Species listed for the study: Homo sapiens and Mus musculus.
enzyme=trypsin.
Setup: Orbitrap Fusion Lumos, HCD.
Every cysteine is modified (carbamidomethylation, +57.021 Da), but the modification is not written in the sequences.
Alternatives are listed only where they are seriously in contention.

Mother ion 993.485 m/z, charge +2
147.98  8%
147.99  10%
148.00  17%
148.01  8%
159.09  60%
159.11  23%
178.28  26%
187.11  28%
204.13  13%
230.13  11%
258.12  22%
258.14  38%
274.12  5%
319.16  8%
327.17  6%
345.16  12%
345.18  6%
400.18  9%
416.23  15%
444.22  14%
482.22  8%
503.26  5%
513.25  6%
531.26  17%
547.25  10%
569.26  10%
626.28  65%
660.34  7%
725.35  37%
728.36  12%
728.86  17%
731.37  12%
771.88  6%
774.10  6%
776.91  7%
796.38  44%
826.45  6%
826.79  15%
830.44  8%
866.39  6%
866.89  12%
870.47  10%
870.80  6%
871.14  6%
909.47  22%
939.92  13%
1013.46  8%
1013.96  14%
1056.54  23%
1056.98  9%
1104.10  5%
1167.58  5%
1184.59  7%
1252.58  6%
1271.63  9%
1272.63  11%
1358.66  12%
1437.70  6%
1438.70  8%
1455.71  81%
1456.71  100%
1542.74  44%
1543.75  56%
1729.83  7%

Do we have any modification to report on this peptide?
No.

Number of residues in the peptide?
19 amino acid residues.

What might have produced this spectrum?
{"SVAWSPSSQFLAVGSYDGK": 0.99}

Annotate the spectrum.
[(159.09, "imm(W)"), (159.11, "a2"), (187.11, "b2"), (204.13, "y2"), (230.13, "internal-AW-CO"), (258.12, "internal-AW"), (258.14, "b3"), (274.12, "internal-WS"), (319.16, "y3"), (345.16, "internal-AWS"), (400.18, "internal-PSSQ"), (416.23, "a4"), (444.22, "b4"), (482.22, "y4"), (503.26, "a5"), (513.25, "b5-H2O"), (531.26, "b5"), (547.25, "internal-PSSQF"), (569.26, "y5"), (626.28, "y6"), (660.34, "internal-PSSQFL"), (725.35, "y7"), (728.36, "y14^2"), (728.86, "y14^2+i"), (771.88, "y15^2"), (796.38, "y8"), (909.47, "y9"), (1056.54, "y10"), (1167.58, "y11-NH3"), (1184.59, "y11"), (1271.63, "y12"), (1272.63, "y12+i"), (1358.66, "y13"), (1437.70, "y14-H2O"), (1438.70, "y14-NH3"), (1455.71, "y14"), (1456.71, "y14+i"), (1542.74, "y15"), (1543.75, "y15+i")]

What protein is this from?
WD repeat-containing protein WRAP73 (WRAP73, Q9P2S5, Homo sapiens), residues 228 to 246.

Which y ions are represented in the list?
y2, y3, y4, y5, y6, y7, y8, y9, y10, y11, y12, y13, y14 and y15.

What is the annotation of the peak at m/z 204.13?
m/z 204.13 = y2; the last 2 residues (GK), charge 1+.

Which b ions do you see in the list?
b2, b3, b4 and b5.